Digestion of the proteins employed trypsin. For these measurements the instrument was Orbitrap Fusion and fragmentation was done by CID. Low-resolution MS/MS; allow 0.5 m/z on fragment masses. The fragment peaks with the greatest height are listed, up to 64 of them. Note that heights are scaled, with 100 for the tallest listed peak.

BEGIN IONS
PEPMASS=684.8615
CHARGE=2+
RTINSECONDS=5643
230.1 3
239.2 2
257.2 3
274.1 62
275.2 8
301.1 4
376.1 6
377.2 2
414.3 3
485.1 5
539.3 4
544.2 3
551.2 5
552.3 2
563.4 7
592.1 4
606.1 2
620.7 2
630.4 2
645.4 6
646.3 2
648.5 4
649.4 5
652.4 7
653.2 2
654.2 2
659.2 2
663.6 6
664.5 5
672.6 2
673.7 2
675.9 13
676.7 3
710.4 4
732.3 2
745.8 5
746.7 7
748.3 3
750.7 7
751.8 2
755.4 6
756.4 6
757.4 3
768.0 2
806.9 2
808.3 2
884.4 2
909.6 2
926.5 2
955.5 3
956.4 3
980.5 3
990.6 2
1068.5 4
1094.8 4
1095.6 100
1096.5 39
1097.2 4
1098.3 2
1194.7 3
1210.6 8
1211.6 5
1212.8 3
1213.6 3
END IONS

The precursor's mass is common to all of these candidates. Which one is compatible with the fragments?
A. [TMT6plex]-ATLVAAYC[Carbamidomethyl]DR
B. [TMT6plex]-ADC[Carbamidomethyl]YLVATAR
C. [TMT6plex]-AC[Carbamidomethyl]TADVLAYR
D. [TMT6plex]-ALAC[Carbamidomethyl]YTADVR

Candidate D: [TMT6plex]-ALAC[Carbamidomethyl]YTADVR.

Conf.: 99%
Peak annotations: 257.2 = y2-NH3, 274.1 = y2, 301.1 = b1, 414.3 = b2, 544.2 = y5-NH3, 645.4 = b4, 646.3 = b4 isotope, 675.9 = precursor-H2O^2, 808.3 = b5, 955.5 = y8, 980.5 = b7, 1068.5 = y9, 1095.6 = b8, 1096.5 = b8 isotope, 1194.7 = b9